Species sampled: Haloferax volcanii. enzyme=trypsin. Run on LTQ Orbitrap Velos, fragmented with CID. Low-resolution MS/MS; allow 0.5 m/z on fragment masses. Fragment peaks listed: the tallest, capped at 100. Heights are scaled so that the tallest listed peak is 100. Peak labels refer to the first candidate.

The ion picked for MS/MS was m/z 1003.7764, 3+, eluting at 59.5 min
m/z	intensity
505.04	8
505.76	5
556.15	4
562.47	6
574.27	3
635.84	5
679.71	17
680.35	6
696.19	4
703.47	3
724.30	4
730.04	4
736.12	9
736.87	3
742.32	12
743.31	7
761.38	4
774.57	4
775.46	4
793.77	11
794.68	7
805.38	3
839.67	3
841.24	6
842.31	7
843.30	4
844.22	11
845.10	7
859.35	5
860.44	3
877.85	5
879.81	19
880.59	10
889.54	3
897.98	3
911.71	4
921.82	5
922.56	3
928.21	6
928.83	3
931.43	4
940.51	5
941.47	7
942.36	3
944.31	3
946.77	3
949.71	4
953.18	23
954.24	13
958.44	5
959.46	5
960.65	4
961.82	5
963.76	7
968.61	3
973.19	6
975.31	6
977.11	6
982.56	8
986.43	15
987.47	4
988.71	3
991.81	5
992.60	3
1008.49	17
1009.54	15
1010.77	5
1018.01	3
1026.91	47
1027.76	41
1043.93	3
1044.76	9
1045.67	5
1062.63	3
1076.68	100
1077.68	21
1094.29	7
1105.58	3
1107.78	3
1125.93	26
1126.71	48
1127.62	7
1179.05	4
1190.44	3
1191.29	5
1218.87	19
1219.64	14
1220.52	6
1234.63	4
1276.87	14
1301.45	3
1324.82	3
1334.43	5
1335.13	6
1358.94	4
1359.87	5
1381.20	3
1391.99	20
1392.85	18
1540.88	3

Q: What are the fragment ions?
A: 703.47 -> y7, 1008.49 -> y10, 736.12 -> y14 2+, 844.22 -> y16 2+, 879.81 -> y17 2+, 953.18 -> y18 2+, 1026.91 -> y19 2+, 1125.93 -> y21 2+, 1218.87 -> y23 2+, 574.27 -> b5, 859.35 -> b8, 958.44 -> b9, 742.32 -> b7-H2O, 793.77 -> y15 2+ or y22 3+, 743.31 -> b7-H2O isotope, 860.44 -> b8 isotope

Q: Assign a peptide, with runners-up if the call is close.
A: EVDDDGEVVFM(+15.99)ATDISM(+15.99)DPHAGEIATGR
Estimated confidence: 99%